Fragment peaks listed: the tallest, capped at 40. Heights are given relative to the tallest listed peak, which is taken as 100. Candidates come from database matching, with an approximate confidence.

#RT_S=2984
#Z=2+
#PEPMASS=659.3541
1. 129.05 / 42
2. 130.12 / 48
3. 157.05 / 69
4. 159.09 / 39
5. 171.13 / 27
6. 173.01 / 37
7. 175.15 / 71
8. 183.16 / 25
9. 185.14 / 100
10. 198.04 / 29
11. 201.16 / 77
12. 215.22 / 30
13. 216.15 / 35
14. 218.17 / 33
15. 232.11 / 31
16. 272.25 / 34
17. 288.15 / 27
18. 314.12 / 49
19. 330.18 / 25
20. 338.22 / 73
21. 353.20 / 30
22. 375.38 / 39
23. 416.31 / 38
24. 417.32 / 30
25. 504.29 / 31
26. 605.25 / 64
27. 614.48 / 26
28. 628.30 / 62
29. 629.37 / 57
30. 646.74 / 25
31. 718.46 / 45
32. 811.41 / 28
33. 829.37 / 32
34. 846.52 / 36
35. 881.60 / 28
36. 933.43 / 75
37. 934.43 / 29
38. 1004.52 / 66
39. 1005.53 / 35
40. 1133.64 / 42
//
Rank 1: LAEASQLTESLR (99%)
Modifications: none; Calculated monoisotopic mass: 1316.6936 Da; Error: +0.0 ppm; Intensity explained: 45%; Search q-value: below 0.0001; Observed mass: 1316.694 Da
Ion assignments: 175.15 [y1], 288.15 [y2], 375.38 [y3], 504.29 [y4], 605.25 [y5], 718.46 [y6], 846.52 [y7], 933.43 [y8], 1004.52 [y9], 1133.64 [y10], 185.14 [b2], 314.12 [b3], 157.05 [a2 or y1-H2O], 934.43 [y8+i], 1005.53 [y9+i]

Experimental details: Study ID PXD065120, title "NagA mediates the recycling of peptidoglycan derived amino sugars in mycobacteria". This sample is of Mycolicibacterium smegmatis origin. Sample details: material: whole cells; medium: Middlebrook 7H9; time: mid-exponential phase (OD600 0.8); genotype: nagA deletion mutant. Proteins were cut into peptides with trypsin. Acquired on Orbitrap Fusion. Fragments were measured at unit resolution, so match them within 0.5 m/z.